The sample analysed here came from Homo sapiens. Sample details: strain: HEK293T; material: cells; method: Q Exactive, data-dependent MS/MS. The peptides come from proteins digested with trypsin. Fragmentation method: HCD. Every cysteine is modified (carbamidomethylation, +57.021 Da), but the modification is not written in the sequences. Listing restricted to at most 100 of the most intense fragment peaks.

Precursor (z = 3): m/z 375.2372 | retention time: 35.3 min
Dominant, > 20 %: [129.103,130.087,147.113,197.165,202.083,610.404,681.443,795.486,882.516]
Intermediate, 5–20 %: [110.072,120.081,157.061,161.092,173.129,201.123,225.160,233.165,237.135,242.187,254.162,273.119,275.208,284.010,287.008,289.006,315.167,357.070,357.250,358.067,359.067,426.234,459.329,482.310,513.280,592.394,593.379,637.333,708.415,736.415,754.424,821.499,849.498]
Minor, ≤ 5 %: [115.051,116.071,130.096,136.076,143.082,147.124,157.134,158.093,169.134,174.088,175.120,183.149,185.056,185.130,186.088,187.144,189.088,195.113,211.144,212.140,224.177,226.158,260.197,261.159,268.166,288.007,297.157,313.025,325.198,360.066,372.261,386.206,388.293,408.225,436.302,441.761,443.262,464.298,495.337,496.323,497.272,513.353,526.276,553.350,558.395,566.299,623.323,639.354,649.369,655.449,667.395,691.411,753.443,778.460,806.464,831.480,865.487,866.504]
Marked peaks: 129.103 y1-H2O; 610.404 y5; 130.087 y1-NH3; 147.113 y1; 681.443 y6; 882.516 y8; 795.486 y7; 426.234 b4-NH3; 593.379 y5-NH3; 242.187 b2; 315.167 LSN internal; 357.250 y3; 273.119 SNA internal; 225.160 b2-NH3; 497.272 b5-NH3; 464.298 PRPL internal; 513.353 y4; 224.177 b2-H2O; 865.487 y8-NH3; 443.262 b4; 260.197 y2; 496.323 y4-NH3; 441.761 y8++; 778.460 y7-NH3; 297.157 LSN-H2O internal; 495.337 y4-H2O; 386.206 LSNA internal; 325.198 APR internal
Assignment: KLSNAPRPLK
Reliability: 99%
PTMs: none; Theoretical neutral mass: 1122.6873 Da; Cleavages seen: 8 of 9; From protein: Apoptosis-stimulating of p53 protein 2 (TP53BP2, Q13625); Measured neutral mass: 1122.690 Da